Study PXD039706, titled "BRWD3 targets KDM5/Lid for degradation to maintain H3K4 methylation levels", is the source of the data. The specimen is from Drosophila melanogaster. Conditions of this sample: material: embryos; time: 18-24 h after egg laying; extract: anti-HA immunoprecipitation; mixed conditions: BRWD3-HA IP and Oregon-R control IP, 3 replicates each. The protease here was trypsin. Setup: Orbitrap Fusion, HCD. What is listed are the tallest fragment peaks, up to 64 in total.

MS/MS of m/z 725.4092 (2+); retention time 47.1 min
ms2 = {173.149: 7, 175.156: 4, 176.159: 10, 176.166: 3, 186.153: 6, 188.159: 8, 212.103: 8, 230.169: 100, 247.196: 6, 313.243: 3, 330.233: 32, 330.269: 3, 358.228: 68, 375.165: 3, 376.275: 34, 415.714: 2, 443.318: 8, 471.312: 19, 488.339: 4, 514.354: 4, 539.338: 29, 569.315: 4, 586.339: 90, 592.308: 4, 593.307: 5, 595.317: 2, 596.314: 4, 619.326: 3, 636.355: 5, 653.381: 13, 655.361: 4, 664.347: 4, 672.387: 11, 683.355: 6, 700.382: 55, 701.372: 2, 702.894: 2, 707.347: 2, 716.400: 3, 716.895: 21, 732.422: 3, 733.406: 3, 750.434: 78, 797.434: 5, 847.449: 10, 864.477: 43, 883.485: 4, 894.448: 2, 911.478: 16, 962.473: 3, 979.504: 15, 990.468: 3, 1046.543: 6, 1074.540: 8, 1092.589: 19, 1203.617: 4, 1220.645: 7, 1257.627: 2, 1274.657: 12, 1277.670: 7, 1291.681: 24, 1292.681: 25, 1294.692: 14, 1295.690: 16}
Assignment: (tmt)-QLDNPNYK(tmt)
Reliability: 99%
Close rivals: nothing close
Modifications: a TMT 6/10/11-plex tag on the N-terminus and a TMT 6/10/11-plex tag on K8
Neutral mass: 1448.804 Da
Annotation: y1 = 376.28 | y2 = 539.34 | y3 = 653.38 | y4 = 750.43 | y5 = 864.48 | y6 = 979.50 | y7 = 1092.59 | b1 = 358.23 | b2 = 471.31 | b3 = 586.34 | b4 = 700.38 | b5 = 797.43 | b6 = 911.48 | b7 = 1074.54 | y3-NH3 = 636.36 | y4-H2O = 732.42 | y4-NH3 = 733.41 | y5-NH3 = 847.45 | y6-NH3 = 962.47 | b3-NH3 = 569.32 | b4-NH3 = 683.36 | b6-NH3 = 894.45 | a1 = 330.23 | a2 = 443.32 | a4 = 672.39 | a6 = 883.49 | a7 = 1046.54 | precursor-H2O²⁺ = 716.40 | precursor-NH3²⁺ = 716.90 | int. NP = 212.10 | int. PNY = 375.17 | intact tag = 230.17